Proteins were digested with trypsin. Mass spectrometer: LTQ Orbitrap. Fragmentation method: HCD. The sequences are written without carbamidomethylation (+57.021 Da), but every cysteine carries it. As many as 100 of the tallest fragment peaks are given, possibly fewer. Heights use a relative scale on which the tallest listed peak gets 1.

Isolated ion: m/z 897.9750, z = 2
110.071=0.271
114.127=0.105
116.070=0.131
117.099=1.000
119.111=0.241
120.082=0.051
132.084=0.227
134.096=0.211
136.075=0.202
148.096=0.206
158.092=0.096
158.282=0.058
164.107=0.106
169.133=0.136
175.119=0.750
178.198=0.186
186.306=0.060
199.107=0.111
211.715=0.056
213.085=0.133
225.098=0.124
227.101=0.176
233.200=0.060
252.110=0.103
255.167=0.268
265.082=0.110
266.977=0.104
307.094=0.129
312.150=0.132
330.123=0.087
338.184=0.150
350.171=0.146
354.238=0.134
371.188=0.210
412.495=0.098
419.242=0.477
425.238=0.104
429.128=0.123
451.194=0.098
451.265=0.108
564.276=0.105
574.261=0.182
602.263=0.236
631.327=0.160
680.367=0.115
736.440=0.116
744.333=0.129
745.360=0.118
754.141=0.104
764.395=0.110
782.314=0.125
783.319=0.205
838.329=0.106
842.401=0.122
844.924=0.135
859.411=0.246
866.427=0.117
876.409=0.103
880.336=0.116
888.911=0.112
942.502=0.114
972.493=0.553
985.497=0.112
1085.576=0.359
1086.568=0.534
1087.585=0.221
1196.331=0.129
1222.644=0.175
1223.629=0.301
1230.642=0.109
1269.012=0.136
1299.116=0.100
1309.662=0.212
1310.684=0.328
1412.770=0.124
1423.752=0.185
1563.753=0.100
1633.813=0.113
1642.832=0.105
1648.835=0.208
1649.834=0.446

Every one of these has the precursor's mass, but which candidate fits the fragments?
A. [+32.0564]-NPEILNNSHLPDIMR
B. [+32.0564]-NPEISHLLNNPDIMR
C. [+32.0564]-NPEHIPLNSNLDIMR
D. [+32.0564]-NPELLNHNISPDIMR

[+32.0564]-NPEISHLLNNPDIMR, choice B. Matching the b and y ions to the spectrum gives 5 for A, 10 for B, 3 for C and 5 for D.

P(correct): 90%
Matched peaks:
| m/z | ion |
|---|---|
| 110.071 | immonium H |
| 119.111 | a1+ |
| 158.092 | y1-NH3+ |
| 175.119 | y1+ |
| 338.184 | int ISH |
| 419.242 | y3+ |
| 451.265 | int ISHL |
| 564.276 | int PEISH |
| 631.327 | y5+ |
| 745.360 | y6+ |
| 859.411 | y7+ |
| 972.493 | y8+ |
| 1085.576 | y9+ |
| 1222.644 | y10+ |
| 1309.662 | y11+ |
| 1648.835 | y14+ |